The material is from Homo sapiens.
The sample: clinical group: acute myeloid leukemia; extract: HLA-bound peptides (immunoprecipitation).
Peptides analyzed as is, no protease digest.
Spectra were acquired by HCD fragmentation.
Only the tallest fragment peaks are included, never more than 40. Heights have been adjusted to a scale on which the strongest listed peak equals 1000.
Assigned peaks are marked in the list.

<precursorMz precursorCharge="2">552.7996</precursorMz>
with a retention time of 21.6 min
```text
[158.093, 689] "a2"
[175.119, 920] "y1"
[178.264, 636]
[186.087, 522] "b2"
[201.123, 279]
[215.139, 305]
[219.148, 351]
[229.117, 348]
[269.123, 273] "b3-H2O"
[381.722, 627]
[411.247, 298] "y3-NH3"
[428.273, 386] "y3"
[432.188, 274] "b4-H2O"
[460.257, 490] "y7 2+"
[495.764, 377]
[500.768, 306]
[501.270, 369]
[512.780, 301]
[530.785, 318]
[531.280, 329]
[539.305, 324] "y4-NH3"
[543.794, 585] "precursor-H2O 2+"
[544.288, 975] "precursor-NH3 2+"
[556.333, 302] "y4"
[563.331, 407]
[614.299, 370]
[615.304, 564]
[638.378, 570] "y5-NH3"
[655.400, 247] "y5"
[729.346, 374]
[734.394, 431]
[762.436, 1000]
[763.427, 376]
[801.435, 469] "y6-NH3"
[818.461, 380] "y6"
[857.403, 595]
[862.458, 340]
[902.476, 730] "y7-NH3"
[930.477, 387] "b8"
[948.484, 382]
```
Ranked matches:
1. NATYVQPRR (prob. 99%)
Modifications: none
Chemical formula: C47H77N17O14
Calculated mass: 1103.5836 Da
Mass error: +1.0 ppm
Matched intensity: 48%
Cleavages seen: 6 of 8
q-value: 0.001
Protein: Cleavage and polyadenylation specificity factor subunit 2 (CPSF2, Q9P2I0)
Taxon: Homo sapiens
Measured neutral mass: 1103.585 Da
Order not shown by the fragments: N1-A2, P7-R8